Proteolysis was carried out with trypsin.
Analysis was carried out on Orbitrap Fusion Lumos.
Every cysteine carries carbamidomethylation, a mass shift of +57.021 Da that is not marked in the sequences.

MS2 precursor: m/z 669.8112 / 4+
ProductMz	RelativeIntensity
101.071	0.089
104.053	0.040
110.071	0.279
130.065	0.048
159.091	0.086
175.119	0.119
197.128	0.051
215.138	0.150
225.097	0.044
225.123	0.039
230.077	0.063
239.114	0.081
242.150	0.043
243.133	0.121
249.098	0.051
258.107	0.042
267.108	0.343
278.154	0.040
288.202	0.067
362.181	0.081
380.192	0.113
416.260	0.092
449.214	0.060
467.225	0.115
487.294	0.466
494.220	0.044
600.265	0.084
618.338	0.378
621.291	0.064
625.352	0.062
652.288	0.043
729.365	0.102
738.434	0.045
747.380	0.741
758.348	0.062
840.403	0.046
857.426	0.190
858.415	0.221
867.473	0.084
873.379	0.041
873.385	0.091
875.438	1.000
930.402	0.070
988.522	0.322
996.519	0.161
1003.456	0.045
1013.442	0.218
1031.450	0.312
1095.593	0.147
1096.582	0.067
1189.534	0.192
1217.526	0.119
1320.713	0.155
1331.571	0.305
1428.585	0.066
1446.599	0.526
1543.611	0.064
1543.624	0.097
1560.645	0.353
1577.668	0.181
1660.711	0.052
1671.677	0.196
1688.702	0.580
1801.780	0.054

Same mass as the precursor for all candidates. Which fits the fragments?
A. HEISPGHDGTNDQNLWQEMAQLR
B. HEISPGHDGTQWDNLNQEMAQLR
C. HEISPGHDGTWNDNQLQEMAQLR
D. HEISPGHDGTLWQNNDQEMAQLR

HEISPGHDGTWNDNQLQEMAQLR (C). How many b and y ions does each candidate match? 16 for A, 16 for B, 21 for C and 16 for D.

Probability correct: 99%
Annotated peaks: 175.119: y1 | 288.202: y2 | 416.260: y3 | 487.294: y4 | 618.338: y5 | 747.380: y6 | 875.438: y7 | 988.522: y8 | 267.108: b2 | 380.192: b3 | 467.225: b4 | 621.291: b6 | 873.385: b8 | 930.402: b9 | 1031.450: b10 | 1217.526: b11 | 1331.571: b12 | 1446.599: b13 | 1560.645: b14 | 1688.702: b15 | 1801.780: b16 | 729.365: y6-H2O | 857.426: y7-H2O | 858.415: y7-NH3 | 249.098: b2-H2O | 362.181: b3-H2O | 449.214: b4-H2O | 1013.442: b10-H2O | 600.265: b11-H2O^2+ | 1428.585: b13-H2O | 1543.624: b14-NH3 | 1671.677: b15-NH3 | 239.114: a2 | 1003.456: a10 | 1189.534: a11 | 1660.711: a15 | 215.138: int EI-CO | 225.123: int EI-H2O | 230.077: int ND | 242.150: int QL | 243.133: int EI | 258.107: int QE | 101.071: immonium Q | 104.053: immonium M | 110.071: immonium H | 159.091: immonium W